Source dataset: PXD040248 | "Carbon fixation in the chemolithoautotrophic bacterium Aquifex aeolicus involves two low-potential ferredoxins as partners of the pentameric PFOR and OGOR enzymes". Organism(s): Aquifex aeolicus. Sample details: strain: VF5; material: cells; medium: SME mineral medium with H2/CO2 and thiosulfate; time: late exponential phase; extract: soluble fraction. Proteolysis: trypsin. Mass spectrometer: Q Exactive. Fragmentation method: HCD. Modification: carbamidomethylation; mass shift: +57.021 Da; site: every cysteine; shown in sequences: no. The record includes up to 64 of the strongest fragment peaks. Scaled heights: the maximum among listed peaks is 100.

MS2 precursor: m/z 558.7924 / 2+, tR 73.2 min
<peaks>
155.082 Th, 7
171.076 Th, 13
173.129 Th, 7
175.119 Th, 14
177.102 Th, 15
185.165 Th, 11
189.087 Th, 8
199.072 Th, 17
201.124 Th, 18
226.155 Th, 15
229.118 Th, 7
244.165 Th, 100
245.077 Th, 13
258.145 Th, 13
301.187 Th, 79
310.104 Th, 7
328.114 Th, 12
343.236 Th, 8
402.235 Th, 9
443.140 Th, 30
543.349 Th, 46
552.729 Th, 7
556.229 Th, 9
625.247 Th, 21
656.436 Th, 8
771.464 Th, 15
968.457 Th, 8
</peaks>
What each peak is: {"y2": 244.165, "y3": 343.236, "y5": 543.349, "y6": 656.436, "y7": 771.464, "y2-H2O": 226.155, "b2-H2O": 199.072, "b3-H2O": 328.114, "b4-H2O": 443.140, "b5-H2O": 556.229, "a2": 189.087, "internal IS-CO": 173.129, "internal IS": 201.124, "internal DI": 229.118, "internal ED": 245.077}
Best candidate: ESEDISLVPK, 0.99
Modified residues: none
Chemical formula: C48H81N11O19
Theoretical neutral mass: 1115.5710 Da
Matched intensity: 61%
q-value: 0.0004
Protein: Reverse gyrase 2 (rgy2, O67226)
Neutral mass: 1115.570 Da